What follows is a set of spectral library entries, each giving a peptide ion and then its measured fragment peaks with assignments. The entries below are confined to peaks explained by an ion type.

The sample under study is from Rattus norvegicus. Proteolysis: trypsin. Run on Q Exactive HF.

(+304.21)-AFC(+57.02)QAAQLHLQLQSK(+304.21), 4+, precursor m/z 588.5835
110.071,64 imm H
120.081,100 imm F
251.150,14 int(LH)
305.215,26 cleaved tag
348.257,30 a1
376.252,70 b1
451.320,40 y1
523.320,91 b2
538.352,59 y2
579.351,12 y7 2+
649.385,14 y3-NH3
666.411,20 y3
683.351,41 b3
779.495,17 y4
811.410,13 b4
882.446,15 b5
907.552,15 y5
1020.642,16 y6
1194.627,14 b8
1331.686,16 b9
1469.876,15 y10
1572.827,18 b11
Certainty: 0.99

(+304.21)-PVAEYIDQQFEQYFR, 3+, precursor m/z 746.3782
120.081,17 imm F
136.076,63 imm Y
175.119,17 y1
305.215,6 cleaved tag
322.187,8 y2
485.251,8 y3
501.336,21 b2
572.373,30 b3
613.310,16 y4
701.416,100 b4
742.352,20 y5
836.484,10 a5
864.479,59 b5
889.421,18 y6
977.563,11 b6
1000.458,10 y7-NH3
1017.478,18 y7
1092.590,11 b7
1128.512,16 y8-NH3
1145.538,16 y8
1243.542,7 y9-NH3
1260.565,32 y9
Certainty: 0.99

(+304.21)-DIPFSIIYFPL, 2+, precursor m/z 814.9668
120.081,30 imm F
136.076,19 imm Y
217.133,4 int(PF-CO)
229.155,86 y2
245.128,4 int(PF)
314.150,15 int(PFS-H2O)
332.161,3 int(PFS)
376.223,8 y3
420.241,23 b1
505.330,5 a2
533.325,59 b2
630.378,14 b3
749.451,3 a4
777.446,25 b4
836.483,3 a5
846.468,100 b5-H2O
864.478,77 b5
949.568,8 a6
959.552,31 b6-H2O
977.563,60 b6
1090.647,29 b7
1225.716,3 a8
1253.711,9 b8
Certainty: 0.99

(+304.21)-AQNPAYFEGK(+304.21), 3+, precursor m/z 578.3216
120.081,17 imm F
136.076,27 imm Y
141.102,3 int(PA-CO)
169.097,3 int(PA)
249.123,3 int(FE-CO)
277.118,2 int(FE)
283.144,6 int(YF-CO)
305.214,4 cleaved tag
311.139,2 int(YF)
376.251,8 b1
451.320,7 y1
504.310,18 b2
508.341,32 y2
590.358,4 a3
601.325,3 b3-NH3
618.353,100 b3
637.384,19 y3
687.410,2 a4
715.406,13 b4
758.448,5 a5
769.416,4 b5-NH3
784.451,17 y4
786.442,28 b5
921.511,3 a6
947.515,8 y5
949.506,5 b6
Certainty: 0.99